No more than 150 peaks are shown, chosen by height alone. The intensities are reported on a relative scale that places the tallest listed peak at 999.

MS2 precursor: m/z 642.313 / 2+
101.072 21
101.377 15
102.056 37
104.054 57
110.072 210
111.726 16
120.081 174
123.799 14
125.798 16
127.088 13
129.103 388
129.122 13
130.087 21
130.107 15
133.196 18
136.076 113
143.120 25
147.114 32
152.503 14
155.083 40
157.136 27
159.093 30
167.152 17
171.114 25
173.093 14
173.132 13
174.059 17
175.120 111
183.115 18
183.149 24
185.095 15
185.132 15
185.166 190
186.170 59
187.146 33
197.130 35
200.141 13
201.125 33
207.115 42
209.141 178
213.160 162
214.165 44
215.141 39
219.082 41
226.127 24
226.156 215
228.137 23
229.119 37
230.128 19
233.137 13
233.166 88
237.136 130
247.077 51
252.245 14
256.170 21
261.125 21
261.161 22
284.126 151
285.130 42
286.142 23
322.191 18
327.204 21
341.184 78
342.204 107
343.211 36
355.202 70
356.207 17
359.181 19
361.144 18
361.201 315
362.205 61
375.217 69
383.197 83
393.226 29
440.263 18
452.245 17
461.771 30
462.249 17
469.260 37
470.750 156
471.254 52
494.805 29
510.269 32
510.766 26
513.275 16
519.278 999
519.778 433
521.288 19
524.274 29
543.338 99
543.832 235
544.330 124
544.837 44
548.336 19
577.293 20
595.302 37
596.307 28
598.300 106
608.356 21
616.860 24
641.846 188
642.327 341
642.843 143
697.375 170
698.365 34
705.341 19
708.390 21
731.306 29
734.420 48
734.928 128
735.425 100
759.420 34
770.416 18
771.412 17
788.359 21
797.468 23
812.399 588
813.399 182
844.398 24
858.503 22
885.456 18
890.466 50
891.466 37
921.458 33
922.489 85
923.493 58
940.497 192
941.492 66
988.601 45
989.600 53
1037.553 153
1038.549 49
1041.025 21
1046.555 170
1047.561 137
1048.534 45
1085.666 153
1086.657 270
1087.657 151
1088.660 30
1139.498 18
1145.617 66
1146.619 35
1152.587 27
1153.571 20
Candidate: MDPKDVEFFR (firm, 99%)
Modified residues: none
Elemental formula: C58H86N14O17S
Monoisotopic mass: 1282.6016 Da
Share of listed intensity explained: 36%
Backbone bonds with an ion: 9 of 9
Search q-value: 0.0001
Source protein: RNA polymerase-binding transcription factor DksA (dksA, A0A4P6HS17)
Protein positions: 1-10
Precursor neutral mass: 1282.611 Da
Annotated peaks:
175.120,y1
322.191,y2
469.260,y3
598.300,y4
697.375,y5
812.399,y6
940.497,y7
470.750,y7++
1037.553,y8
519.278,y8++
1152.587,y9
247.077,b2
922.489,y7-H2O
510.269,y8-H2O++
219.082,a2
341.184,internal DPK
102.056,imm(E)
104.054,imm(M)
120.081,imm(F)
471.254,y7++ isotope
510.766,y8-H2O++ isotope
519.778,y8++ isotope
813.399,y6 isotope
923.493,y7-H2O isotope
941.492,y7 isotope
1038.549,y8 isotope

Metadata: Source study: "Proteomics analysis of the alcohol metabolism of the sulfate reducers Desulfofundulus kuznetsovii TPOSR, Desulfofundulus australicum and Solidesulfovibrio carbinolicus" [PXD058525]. Mid-exponential cells pelleted, sonicated, reduced (DTT), urea-denatured, acrylamide-alkylated, protein aggregation capture on magnetic beads, on-bead trypsin digestion, C8 cleanup; label-free nLC-MS/MS on Orbitrap Exploris 480. The sample: material: cells; genotype: wild type; treatment: electron donor: methanol; dose: 20 mM; medium: sulfate basal medium with cobalt and vitamin B12; time: mid-exponential phase. Enzyme: trypsin. How were the spectra acquired? On Orbitrap Exploris 480, using HCD.